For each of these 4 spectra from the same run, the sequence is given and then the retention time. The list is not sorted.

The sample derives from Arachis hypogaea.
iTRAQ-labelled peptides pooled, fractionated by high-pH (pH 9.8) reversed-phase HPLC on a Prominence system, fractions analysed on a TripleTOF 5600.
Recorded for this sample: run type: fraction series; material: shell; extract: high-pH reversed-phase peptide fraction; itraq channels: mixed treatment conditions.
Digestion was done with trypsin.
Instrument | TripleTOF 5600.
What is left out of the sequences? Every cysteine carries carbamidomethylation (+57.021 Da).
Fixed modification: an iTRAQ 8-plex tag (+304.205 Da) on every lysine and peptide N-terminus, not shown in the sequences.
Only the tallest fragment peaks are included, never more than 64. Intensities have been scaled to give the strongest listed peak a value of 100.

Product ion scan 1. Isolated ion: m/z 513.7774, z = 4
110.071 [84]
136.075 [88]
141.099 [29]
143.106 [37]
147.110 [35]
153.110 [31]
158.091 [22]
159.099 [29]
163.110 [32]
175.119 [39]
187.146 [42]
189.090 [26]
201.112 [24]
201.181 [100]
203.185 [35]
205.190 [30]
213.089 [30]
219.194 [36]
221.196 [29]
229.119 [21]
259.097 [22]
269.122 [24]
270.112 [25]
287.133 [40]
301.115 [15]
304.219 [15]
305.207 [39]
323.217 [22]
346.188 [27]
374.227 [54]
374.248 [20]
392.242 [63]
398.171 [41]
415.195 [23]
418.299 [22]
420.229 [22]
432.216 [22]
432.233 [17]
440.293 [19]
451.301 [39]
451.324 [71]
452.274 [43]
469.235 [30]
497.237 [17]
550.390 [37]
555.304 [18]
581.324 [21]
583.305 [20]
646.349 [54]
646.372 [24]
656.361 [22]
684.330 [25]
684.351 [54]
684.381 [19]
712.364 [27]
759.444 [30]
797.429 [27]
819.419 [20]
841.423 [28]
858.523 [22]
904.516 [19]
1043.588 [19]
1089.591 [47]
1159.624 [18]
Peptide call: SYELPDGQVITIGAER
Confidence: 0.99
Matched peaks:
  136.075 immonium Y
  158.091 y1-NH3+
  175.119 y1+
  287.133 y2-NH3+
  301.115 internal DGQ
  392.242 b1+
  415.195 y4-NH3+
  432.216 y4+
  497.237 internal PDGQV
  555.304 b2+
  646.349 y6+
  656.361 a3+
  684.351 b3+
  759.444 y7+
  797.429 b4+
  1043.588 y10+
Retention time: 33.0 min

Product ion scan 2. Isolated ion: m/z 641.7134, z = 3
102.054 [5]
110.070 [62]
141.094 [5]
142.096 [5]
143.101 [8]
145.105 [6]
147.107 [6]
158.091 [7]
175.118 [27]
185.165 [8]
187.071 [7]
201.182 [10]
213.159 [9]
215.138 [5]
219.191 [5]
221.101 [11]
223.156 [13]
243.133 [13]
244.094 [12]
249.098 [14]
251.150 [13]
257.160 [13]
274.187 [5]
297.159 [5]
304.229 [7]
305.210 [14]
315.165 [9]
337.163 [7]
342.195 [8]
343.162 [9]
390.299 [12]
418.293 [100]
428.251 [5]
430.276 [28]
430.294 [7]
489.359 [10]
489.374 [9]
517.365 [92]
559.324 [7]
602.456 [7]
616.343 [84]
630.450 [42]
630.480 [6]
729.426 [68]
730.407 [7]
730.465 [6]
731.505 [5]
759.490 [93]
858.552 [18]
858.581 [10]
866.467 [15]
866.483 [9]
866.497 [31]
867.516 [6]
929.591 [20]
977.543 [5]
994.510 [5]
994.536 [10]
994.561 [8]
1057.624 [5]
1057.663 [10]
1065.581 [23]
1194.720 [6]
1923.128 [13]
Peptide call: LVLEVAQHLGEGVVR
Confidence: 0.99
Matched peaks:
  102.054 immonium E
  110.070 immonium H
  158.091 y1-NH3+
  175.118 y1+
  185.165 internal VL-CO
  187.071 internal GE
  213.159 internal VL
  215.138 internal LE-CO
  223.156 internal HL-CO
  243.133 internal LE
  244.094 internal GEG
  251.150 internal HL
  257.160 y2-NH3+
  274.187 y2+
  305.210 whole tag
  337.163 internal AQH
  343.162 internal GEGV
  390.299 a1+
  418.293 b1+
  430.276 y4+
  489.374 a2+
  517.365 b2+
  559.324 y5+
  602.456 a3+
  616.343 y6+
  630.450 b3+
  729.426 y7+
  759.490 b4+
  858.552 b5+
  866.483 y8+
  866.497 b14-NH3++
  929.591 b6+
  994.536 y9+
  1057.663 b7+
  1065.581 y10+
  1194.720 b8+
  1923.128 prec+
Retention time: 48.0 min

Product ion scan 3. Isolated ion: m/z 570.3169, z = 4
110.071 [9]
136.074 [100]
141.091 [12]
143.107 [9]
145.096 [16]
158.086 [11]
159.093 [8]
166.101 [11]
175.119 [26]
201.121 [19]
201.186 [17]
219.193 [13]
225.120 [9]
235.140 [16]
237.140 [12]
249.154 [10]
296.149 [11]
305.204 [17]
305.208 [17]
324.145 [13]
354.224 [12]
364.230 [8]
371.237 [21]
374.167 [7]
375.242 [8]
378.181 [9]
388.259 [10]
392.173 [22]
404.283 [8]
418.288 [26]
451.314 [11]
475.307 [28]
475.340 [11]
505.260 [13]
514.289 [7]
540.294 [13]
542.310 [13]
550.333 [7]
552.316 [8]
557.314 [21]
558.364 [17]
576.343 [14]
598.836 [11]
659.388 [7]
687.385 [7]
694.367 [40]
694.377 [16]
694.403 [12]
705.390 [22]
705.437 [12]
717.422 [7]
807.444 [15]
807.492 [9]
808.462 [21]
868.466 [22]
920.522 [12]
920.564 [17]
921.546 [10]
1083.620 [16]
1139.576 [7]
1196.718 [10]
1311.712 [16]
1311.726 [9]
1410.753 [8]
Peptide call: LGTEYVDLYLIHWPVR
Confidence: 0.99
Matched peaks:
  110.071 immonium H
  136.074 immonium Y
  159.093 immonium W
  175.119 y1+
  371.237 y3+
  540.294 y4-NH3+
  542.310 y8++
  557.314 y4+
  558.364 b3-H2O+
  687.385 b4-H2O+
  694.377 y5+
  868.466 b5+
  920.564 y7+
  1083.620 y8+
  1311.726 y10+
Retention time: 51.0 min

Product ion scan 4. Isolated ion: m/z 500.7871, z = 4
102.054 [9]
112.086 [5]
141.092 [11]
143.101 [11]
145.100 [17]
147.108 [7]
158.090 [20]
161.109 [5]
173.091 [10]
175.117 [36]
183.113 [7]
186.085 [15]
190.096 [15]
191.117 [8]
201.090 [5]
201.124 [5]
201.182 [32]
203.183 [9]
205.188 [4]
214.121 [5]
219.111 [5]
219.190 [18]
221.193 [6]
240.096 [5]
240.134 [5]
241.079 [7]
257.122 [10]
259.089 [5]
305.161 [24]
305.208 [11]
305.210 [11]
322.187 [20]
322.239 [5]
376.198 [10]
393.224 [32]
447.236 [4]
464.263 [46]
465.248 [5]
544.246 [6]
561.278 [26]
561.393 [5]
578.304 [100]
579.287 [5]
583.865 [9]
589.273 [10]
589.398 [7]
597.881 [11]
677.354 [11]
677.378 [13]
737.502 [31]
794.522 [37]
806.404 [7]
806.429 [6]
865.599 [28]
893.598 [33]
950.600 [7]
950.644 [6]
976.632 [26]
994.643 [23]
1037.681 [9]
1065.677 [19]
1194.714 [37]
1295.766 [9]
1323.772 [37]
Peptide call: KGVTAEEVNAAFR
Confidence: 0.99
Matched peaks:
  102.054 immonium E
  112.086 immonium R-NH3
  158.090 y1-NH3+
  173.091 internal TA
  175.117 y1+
  183.113 internal VT-H2O
  186.085 internal NA
  191.117 internal AF-CO
  201.124 internal VT
  219.111 internal AF
  241.079 internal EE-H2O
  257.122 internal NAA
  259.089 internal EE
  305.161 y2-NH3+
  305.210 whole tag
  322.187 y2+
  376.198 y3-NH3+
  393.224 y3+
  447.236 y4-NH3+
  464.263 y4+
  561.278 y5-NH3+
  578.304 y5+
  677.378 y6+
  737.502 b1+
  794.522 b2+
  806.404 y7+
  865.599 a3+
  893.598 b3+
  976.632 b4-H2O+
  994.643 b4+
  1037.681 a5+
  1065.677 b5+
  1194.714 b6+
  1295.766 a7+
  1323.772 b7+
Retention time: 16.3 min